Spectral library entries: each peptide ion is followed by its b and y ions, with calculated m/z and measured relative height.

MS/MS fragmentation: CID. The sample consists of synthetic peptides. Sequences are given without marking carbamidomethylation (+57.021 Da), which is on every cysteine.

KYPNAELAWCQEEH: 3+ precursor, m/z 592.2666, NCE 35
271.6139 3 y4^2+
285.1194 5 y2
292.1656 5 b2
351.6292 23 y5^2+
352.1741 11 b6^2+
389.2183 3 b3
408.7162 24 b7^2+
414.1619 10 y3
444.2347 97 b8^2+
480.1874 27 y7^2+
503.2613 8 b4
536.7295 16 y8^2+
537.2744 68 b9^2+
542.2205 37 y4
574.2984 100 b5
601.2507 5 y9^2+
617.2897 34 b10^2+
636.7693 3 y10^2+
681.3190 15 b11^2+
693.7908 6 y11^2+
702.2512 68 y5
703.3409 55 b6
742.3171 15 y12^2+
745.8403 18 b12^2+
810.3616 34 b13^2+
816.4250 32 b7
823.8488 34 y13^2+
887.4622 45 b8
888.3305 85 y6
959.3676 15 y7
1072.4517 3 y8
1073.5415 8 b9

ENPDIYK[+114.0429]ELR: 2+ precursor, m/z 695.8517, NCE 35
244.0928 2 b2
288.2030 6 y2
417.2456 7 y3
468.2691 1 y6^2+
552.2538 4 b8^2+
569.2566 4 b5
574.3090 100 y8^2+
631.3304 5 y9^2+
659.3835 11 y4
732.3199 2 b6
822.4468 27 y5
935.5309 5 y6
974.4578 3 b7
1050.5579 2 y7
1103.5004 2 b8
1147.6106 11 y8
1216.5845 3 b9

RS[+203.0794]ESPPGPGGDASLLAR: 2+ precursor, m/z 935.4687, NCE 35
359.2401 1 y3
447.2198 2 b2
472.3242 1 y4
559.3562 2 y5
576.2624 14 b3
604.3251 8 y13^2+
630.3933 100 y6
663.2944 13 b4
745.4203 2 y7
756.3522 1 b14^2+
802.4418 2 y8
812.8943 2 b15^2+
914.4214 7 b7
956.5160 6 y10
1013.5374 8 y11
1068.4956 1 b9
1110.5902 8 y12
1125.5171 2 b10
1207.6429 27 y13
1240.5441 98 b11
1294.6750 27 y14
1311.5812 2 b12
1398.6132 1 b13
1423.7175 4 y15
1511.6973 4 b14
1624.7812 3 b15
1695.8184 9 b16
1713.8290 8 y16

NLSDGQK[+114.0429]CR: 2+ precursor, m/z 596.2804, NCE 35
175.1190 4 y1
228.1343 21 b2
315.1663 20 b3
335.1496 35 y2
353.1767 1 y4^2+
381.6874 7 y5^2+
430.1932 13 b4
439.2009 6 y6^2+
482.7169 63 y7^2+
487.2147 9 b5
539.2589 100 y8^2+
577.2875 57 y3
615.2733 5 b6
705.3461 15 y4
762.3676 63 y5
857.4112 14 b7
877.3945 57 y6
964.4265 62 y7
1017.4418 10 b8

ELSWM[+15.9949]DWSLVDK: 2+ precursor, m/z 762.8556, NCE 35
243.1339 3 b2
262.1397 41 y2
330.1660 4 b3
361.2082 32 y3
374.2054 1 y6^2+
431.7189 2 y7^2+
474.2922 30 y4
505.2366 3 y8^2+
516.2453 5 b4
561.3243 76 y5
598.2762 53 y9^2+
641.7922 100 y10^2+
663.2807 8 b5
698.3343 10 y11^2+
747.4036 29 y6
778.3076 5 b6
862.4305 83 y7
964.3869 9 b7
1009.4659 99 y8
1051.4189 4 b8
1164.5031 7 b9
1195.5452 25 y9
1263.5714 14 b10
1282.5773 35 y10
1378.5984 5 b11

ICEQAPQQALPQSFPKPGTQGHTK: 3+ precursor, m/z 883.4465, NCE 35
274.1220 1 b2
403.1646 2 b3
525.7881 2 y10^2+
531.2231 3 b4
599.3224 1 y11^2+
602.2603 11 b5
642.8384 1 y12^2+
699.3130 1 b6
706.8677 3 y13^2+
755.3940 25 y14^2+
811.9361 9 y15^2+
825.4213 3 y8
827.3716 2 b7
847.4547 9 y16^2+
911.4839 3 y17^2+
912.4591 2 b16^2+
955.4302 1 b8
960.9855 1 b17^2+
1024.0397 100 y19^2+
1026.4673 10 b9
1050.5691 3 y10
1059.5582 25 y20^2+
1123.5874 9 y21^2+
1139.5514 5 b10
1188.1088 21 y22^2+
1509.7809 1 y14

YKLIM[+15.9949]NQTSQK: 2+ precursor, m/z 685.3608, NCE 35
275.1714 6 y2
292.1656 32 b2
362.2034 9 y3
405.2496 27 b3
463.2511 12 y4
518.3337 25 b4
539.7817 4 y9^2+
591.3097 6 y5
603.8292 24 y10^2+
612.3081 2 b10^2+
665.3691 10 b5
705.3526 30 y6
779.4120 3 b6
852.3880 60 y7
907.4706 9 b7
965.4720 58 y8
1008.5182 10 b8
1078.5562 100 y9
1095.5503 9 b9
1206.6511 2 y10
1223.6089 15 b10

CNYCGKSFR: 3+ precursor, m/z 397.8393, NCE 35
175.1190 2 y1
205.1133 2 y3^2+
269.1608 2 y4^2+
275.0808 7 b2
297.6715 25 y5^2+
322.1874 6 y2
377.6869 41 y6^2+
392.1493 92 b6^2+
409.2194 25 y3
438.1442 4 b3
459.2185 100 y7^2+
509.1995 5 b8^2+
516.2400 41 y8^2+
537.3143 2 y4
594.3358 4 y5
598.1748 1 b4

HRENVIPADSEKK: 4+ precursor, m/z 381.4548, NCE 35
147.1128 8 y1
212.1086 2 b3^2+
246.1448 100 y4^2+
250.4733 2 b6^3+
258.8046 2 y7^3+
269.1300 6 b4^2+
275.2078 17 y2
282.8242 4 b7^3+
294.1673 5 b2
296.4993 2 y8^3+
303.6583 12 y5^2+
318.6642 47 b5^2+
339.1768 1 y6^2+
344.8456 3 b9^3+
367.5364 5 y10^3+
373.8562 1 b10^3+
375.2063 91 b6^2+
387.7032 13 y7^2+
404.2504 7 y3
423.7327 17 b7^2+
444.2453 5 y8^2+
459.2512 36 b8^2+
459.5688 24 b12^3+
462.5843 1 y12^3+
491.2824 31 y4
516.7647 74 b9^2+
537.2528 3 b4
560.2807 3 b10^2+
606.3093 26 y5
615.3223 5 y11^2+
624.8020 17 b11^2+
636.3212 26 b5
677.3464 5 y6
749.4053 42 b6
774.3992 3 y7

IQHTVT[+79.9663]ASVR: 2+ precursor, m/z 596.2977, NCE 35
175.1190 5 y1
242.1499 10 b2
274.1874 5 y2
361.2194 17 y3
379.2088 20 b3
380.6731 2 b6^2+
407.1969 4 y7^2+
432.2565 40 y4
459.7077 4 b8^2+
475.7264 100 y8^2+
480.2565 12 b4
509.2419 7 b9^2+
539.7557 22 y9^2+
579.3250 45 b5
613.2705 7 y5
712.3389 7 y6
760.3389 5 b6
813.3866 18 y7
831.3760 8 b7
918.4081 9 b8
950.4455 29 y8
1017.4765 3 b9